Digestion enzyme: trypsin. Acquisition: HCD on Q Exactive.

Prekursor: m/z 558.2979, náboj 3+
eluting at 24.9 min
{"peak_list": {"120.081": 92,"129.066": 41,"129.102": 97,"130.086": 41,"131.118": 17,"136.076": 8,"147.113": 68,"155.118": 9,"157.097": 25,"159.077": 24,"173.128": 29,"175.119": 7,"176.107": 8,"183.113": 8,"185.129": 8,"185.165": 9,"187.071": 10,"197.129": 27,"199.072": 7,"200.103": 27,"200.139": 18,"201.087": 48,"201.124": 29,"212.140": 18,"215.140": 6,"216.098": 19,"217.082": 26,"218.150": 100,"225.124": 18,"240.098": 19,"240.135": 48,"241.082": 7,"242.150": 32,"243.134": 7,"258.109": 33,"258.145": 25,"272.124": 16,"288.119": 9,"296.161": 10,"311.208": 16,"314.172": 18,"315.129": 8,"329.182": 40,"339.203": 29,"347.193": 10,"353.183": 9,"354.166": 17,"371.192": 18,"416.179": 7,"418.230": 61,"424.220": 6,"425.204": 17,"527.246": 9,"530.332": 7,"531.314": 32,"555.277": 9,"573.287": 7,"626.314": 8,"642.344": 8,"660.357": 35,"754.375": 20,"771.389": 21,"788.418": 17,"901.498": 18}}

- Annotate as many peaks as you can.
  147.113 is y1+ +K, 218.150 is y2+ +A, 347.193 is y3+ +E, 418.230 is y4+ +A, 531.314 is y5+ +I, 660.357 is y6+ +E, 788.418 is y7+ +Q, 901.498 is y8+ +I, 157.097 is b2+ +VG, 258.145 is b3+ +T, 573.287 is b6+ +VTD, 130.086 is y1-NH3+, 200.139 is y2-H2O+, 201.124 is y2-NH3+, 329.182 is y3-H2O+, 642.344 is y6-H2O+, 771.389 is y7-NH3+, 240.135 is b3-H2O+, 339.203 is b4-H2O+, 555.277 is b6-H2O+, 626.314 is b7-H2O+, 754.375 is b8-H2O+, 129.102 is a2+, 159.077 is int GT, 185.129 is int IA, 187.071 is int DA, 199.072 is int TD-H2O, 200.103 is int AQ, 201.087 is int AE, 215.140 is int EI-CO, 217.082 is int TD, 225.124 is int EI-H2O, 240.098 is int QE-H2O, 242.150 is int QI, 243.134 is int EI, 258.109 is int QE, 272.124 is int AEA, 288.119 is int TDA, 296.161 is int EIA-H2O, 314.172 is int EIA, 315.129 is int DAQ, 353.183 is int IQE-H2O, 371.192 is int IQE, 416.179 is int TDAQ

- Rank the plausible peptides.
  VGTVTDAQIQEIAEAK
Probability correct: 0.99

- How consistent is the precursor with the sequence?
  The expected m/z is 558.2966, making the error +2.4 ppm.